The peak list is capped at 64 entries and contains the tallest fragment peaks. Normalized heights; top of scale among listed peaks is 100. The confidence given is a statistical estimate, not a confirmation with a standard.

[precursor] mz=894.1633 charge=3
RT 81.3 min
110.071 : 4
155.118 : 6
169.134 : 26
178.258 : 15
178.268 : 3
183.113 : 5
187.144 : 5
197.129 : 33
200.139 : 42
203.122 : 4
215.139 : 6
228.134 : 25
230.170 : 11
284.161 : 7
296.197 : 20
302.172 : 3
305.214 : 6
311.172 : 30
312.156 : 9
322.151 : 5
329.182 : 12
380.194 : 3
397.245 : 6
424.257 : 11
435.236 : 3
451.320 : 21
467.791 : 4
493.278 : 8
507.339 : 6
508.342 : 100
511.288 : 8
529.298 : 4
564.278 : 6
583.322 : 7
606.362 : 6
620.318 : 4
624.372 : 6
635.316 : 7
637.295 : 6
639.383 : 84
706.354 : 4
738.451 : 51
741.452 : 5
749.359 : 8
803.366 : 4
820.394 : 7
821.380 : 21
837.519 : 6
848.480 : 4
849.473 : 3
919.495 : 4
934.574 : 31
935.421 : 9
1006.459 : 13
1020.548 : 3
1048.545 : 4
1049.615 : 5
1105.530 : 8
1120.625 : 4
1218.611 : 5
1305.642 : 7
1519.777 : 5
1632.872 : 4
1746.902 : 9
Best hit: NITLSLVANPSHLEAADPVVMGK[TMTpro] (very strong, 99%)
Molecular formula: C112[13C]7H199N29[15N]2O36S | Theoretical neutral mass: 2679.4590 Da | Mass error: +3.4 ppm | Share of listed intensity explained: 74% | Cleavages seen: 10 of 22 | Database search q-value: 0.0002 | From protein: 2-oxoglutarate dehydrogenase complex component E1 (Ogdh, Q60597) | Organism: Mus musculus | Observed mass: 2679.468 Da | Stretches of unproven order: N1-I2, L4-S5, L6-V7, A8-D17
Peak identities:
110.071 : 4 = imm H
155.118 : 6 = none
169.134 : 26 = int PV-CO
178.258 : 15 = none
178.268 : 3 = none
183.113 : 5 = none
187.144 : 5 = int IT-CO
197.129 : 33 = int PV
200.139 : 42 = a2
203.122 : 4 = none
215.139 : 6 = int IT
228.134 : 25 = b2
230.170 : 11 = none
284.161 : 7 = int TLS-H2O
296.197 : 20 = int PVV
302.172 : 3 = int TLS
305.214 : 6 = cleaved tag
311.172 : 30 = b3-H2O
312.156 : 9 = b3-NH3
322.151 : 5 = int PSH
329.182 : 12 = b3
380.194 : 3 = int HLE
397.245 : 6 = none
424.257 : 11 = b4-H2O
435.236 : 3 = int PSHL
451.320 : 21 = y1
467.791 : 4 = y6²⁺
493.278 : 8 = none
507.339 : 6 = none
508.342 : 100 = y2
511.288 : 8 = b5-H2O
529.298 : 4 = b5
564.278 : 6 = int PSHLE
583.322 : 7 = none
606.362 : 6 = none
620.318 : 4 = none
624.372 : 6 = b6-H2O
635.316 : 7 = int PSHLEA
637.295 : 6 = none
639.383 : 84 = y3
706.354 : 4 = none
738.451 : 51 = y4
741.452 : 5 = b7
749.359 : 8 = none
803.366 : 4 = none
820.394 : 7 = none
821.380 : 21 = none
837.519 : 6 = y5
848.480 : 4 = none
849.473 : 3 = none
919.495 : 4 = none
934.574 : 31 = y6
935.421 : 9 = none
1006.459 : 13 = none
1020.548 : 3 = none
1048.545 : 4 = none
1049.615 : 5 = none
1105.530 : 8 = none
1120.625 : 4 = none
1218.611 : 5 = none
1305.642 : 7 = none
1519.777 : 5 = none
1632.872 : 4 = none
1746.902 : 9 = b17

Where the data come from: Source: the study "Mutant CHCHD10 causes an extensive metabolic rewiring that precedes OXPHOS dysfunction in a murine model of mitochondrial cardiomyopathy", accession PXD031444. Organism: Mus musculus. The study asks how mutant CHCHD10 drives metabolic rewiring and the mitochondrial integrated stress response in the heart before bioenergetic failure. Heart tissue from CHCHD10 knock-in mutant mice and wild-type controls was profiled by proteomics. The sample: material: heart. Protease: trypsin. Recorded with HCD fragmentation (instrument: Orbitrap Fusion Lumos).